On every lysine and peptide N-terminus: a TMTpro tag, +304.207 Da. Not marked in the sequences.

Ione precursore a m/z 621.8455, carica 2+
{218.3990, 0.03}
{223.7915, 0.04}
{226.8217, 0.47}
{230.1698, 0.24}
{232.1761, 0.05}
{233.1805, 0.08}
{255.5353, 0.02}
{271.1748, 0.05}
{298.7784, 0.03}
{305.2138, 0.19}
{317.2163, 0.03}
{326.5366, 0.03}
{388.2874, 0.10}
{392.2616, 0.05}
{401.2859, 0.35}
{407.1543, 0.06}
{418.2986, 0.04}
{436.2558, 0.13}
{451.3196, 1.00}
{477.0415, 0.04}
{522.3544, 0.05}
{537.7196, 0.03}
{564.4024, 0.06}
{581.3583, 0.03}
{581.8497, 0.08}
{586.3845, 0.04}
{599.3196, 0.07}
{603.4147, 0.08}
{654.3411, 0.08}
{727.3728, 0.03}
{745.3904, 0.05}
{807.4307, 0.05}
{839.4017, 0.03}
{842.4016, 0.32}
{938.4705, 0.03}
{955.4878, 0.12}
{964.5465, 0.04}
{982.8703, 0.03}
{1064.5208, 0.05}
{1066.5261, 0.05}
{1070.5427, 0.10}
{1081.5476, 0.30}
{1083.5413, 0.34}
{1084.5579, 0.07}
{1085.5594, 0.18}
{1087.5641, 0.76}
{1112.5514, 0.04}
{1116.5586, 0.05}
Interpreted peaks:
| m/z | ion |
|---|---|
| 401.2859 | y3 |
| 807.4307 | y6 |
| 436.2558 | b1 |
| 599.3196 | b2 |
| 727.3728 | b3 |
| 842.4016 | b4 |
| 955.4878 | b5 |
| 271.1748 | y2-NH3 |
| 938.4705 | b5-NH3 |
| 305.2138 | tag ion |
Leading candidate: MYQDLIR - 95%
Modifications: only the fixed ones | Formula: C49[13C]7H92N12[15N]2O15S | Share of listed intensity explained: 22% | Bonds covered: 5 of 6 | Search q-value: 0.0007

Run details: Digest: trypsin. Which instrument? Orbitrap Fusion Lumos.